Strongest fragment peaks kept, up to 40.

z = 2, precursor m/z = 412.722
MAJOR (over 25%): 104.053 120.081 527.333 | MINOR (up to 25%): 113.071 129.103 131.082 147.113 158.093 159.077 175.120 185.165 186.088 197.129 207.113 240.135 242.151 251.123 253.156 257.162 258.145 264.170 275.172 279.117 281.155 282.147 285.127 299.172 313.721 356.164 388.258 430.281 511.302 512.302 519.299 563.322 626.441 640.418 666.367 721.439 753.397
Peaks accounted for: immonium M 104.053, immonium F 120.081, y_1-H2O 129.103, a_2 131.082, y_1 147.113, b_2 159.077, y_2-H2O 257.162, y_2-NH3 258.145, y_2 275.172, y_3 388.258, y_4 519.299, y_5 666.367, y_6 753.397
First choice: ASFMIQK [99%]
Mods: none
Explained intensity: 38%
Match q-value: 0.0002
From protein: Ribosomal RNA small subunit methyltransferase A (rsmA, Q72B41)
Residues: 130-136
Residues the ladder does not order: none
Likely co-fragmented peptide: NALPALAR (2+), giving y_1 175.120, b_2 186.088, b_3 299.172, y_4 430.281, y_5 527.333, y_6 640.418

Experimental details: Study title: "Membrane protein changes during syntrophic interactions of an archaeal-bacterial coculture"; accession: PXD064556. Organisms in this study: Nitratidesulfovibrio vulgaris str. Hildenborough and Methanococcus maripaludis S2. Digestion: trypsin. Mass spectrometer Orbitrap Exploris 480, fragmentation HCD.